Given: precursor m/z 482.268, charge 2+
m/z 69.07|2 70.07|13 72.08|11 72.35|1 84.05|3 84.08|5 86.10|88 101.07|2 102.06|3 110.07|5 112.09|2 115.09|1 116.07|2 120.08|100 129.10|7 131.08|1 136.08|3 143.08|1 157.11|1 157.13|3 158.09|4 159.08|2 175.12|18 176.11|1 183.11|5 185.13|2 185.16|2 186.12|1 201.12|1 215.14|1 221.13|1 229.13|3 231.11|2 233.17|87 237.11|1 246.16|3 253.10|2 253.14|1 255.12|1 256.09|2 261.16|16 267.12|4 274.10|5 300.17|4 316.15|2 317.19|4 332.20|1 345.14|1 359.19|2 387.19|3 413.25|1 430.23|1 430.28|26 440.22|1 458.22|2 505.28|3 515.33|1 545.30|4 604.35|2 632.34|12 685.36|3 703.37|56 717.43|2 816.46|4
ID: FIASDLAAR 99%
Modifications: none
Calculated mass: 962.5185 Da
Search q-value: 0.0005
Protein's organism: Nitrospira moscoviensis
Order not shown by the fragments: none
Peak identities:
y1 175.12
y2 246.16
y3 317.19
y4 430.28
y5 545.30
y6 632.34
y7 703.37
y8 816.46
b2 261.16
b3 332.20
y1-18 157.11
y1-17 158.09
y2-17 229.13
y3-17 300.17
y4-17 413.25
y7-18 685.36
a2 233.17
int AA-28 115.09
int AS-28 131.08
int AA 143.08
int IA-28 157.13
int AS 159.08
int IA 185.13
int ASD-18 256.09
int ASD 274.10
int SDL 316.15
int IASD 387.19
immonium L/I 86.10
immonium R-17 112.09
immonium F 120.08

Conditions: The sample derives from Nitrospira moscoviensis. Experimental condition: strain: M-1; genome: NZ_CP011801.1; material: cells; medium: NOB mineral salts medium with nitrite; setting: membrane bioreactor, steady state; extract: membrane protein fraction (DDM solubilised). Digested with trypsin. Data acquired on Q Exactive.